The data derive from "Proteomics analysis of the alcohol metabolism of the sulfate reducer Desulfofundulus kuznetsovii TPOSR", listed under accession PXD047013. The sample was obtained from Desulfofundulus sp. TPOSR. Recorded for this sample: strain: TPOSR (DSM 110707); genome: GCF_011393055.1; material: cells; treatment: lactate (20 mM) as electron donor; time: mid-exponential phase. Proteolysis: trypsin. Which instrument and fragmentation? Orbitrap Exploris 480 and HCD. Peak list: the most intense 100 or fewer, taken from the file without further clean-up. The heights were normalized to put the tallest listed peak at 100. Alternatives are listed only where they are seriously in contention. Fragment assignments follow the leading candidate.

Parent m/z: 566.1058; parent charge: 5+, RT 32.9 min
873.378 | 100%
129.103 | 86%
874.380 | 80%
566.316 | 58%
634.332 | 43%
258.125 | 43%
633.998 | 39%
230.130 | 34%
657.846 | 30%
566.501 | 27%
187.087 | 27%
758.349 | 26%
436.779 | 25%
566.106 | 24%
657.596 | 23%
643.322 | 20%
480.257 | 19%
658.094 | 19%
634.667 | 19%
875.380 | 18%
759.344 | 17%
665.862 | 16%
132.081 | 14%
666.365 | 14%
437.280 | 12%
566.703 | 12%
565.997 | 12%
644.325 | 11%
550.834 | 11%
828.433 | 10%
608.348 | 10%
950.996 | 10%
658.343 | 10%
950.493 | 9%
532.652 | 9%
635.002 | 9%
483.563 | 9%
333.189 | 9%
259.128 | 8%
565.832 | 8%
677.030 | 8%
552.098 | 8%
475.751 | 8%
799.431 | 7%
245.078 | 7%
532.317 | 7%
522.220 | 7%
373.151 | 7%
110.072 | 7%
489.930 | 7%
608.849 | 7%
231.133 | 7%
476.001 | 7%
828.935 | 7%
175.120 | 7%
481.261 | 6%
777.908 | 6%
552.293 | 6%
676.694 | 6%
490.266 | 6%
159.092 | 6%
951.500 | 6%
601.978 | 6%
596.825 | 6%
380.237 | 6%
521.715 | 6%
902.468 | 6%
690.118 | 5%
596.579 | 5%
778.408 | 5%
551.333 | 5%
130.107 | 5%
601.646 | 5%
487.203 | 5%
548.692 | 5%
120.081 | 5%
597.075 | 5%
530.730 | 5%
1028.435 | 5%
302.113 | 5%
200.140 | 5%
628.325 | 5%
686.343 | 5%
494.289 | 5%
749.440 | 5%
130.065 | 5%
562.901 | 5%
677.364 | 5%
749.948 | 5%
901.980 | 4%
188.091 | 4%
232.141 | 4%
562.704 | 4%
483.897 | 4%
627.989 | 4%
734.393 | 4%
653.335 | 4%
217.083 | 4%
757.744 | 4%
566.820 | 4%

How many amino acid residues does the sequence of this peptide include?
24 residues long.

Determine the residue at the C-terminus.
The residue is arginine (R).

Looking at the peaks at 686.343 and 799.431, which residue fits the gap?
Here the gap is 113.088, a match for leucine or isoleucine (L/I) with its residue mass of 113.084.

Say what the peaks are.
m/z 110.07: immonium H
m/z 120.08: immonium F
m/z 175.12: y1
m/z 200.14: b2
m/z 380.24: y6(2+)
m/z 436.78: y7(2+)
m/z 437.28: y7(2+) M+1
m/z 487.20: internal-DELE
m/z 489.93: y12(3+)
m/z 490.27: y12(3+) M+1
m/z 494.29: y8(2+)
m/z 550.83: y9(2+)
m/z 551.33: y9(2+) M+1
m/z 562.70: precursor-NH3(5+)
m/z 562.90: precursor-NH3(5+) M+1
m/z 566.11: precursor(5+)
m/z 601.65: y15(3+)
m/z 601.98: y15(3+) M+1
m/z 608.35: y10(2+)
m/z 608.85: y10(2+) M+1
m/z 634.00: y16(3+)
m/z 634.33: y16(3+) M+1
m/z 634.67: y16(3+) M+2
m/z 635.00: y16(3+) M+3
m/z 658.34: a6
m/z 665.86: y11(2+)
m/z 666.37: y11(2+) M+1
m/z 676.69: y17(3+)
m/z 677.03: y17(3+) M+1
m/z 677.36: y17(3+) M+2
m/z 686.34: b6
m/z 734.39: y12(2+)
m/z 777.91: y13(2+)
m/z 778.41: y13(2+) M+1
m/z 799.43: b7
m/z 828.43: y14(2+)
m/z 828.94: y14(2+) M+1
m/z 950.49: y16(2+)
m/z 951.00: y16(2+) M+1
m/z 951.50: y16(2+) M+2

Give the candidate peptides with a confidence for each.
#1 AKDELEIKPFTSHDDLDIPAFLRR - confident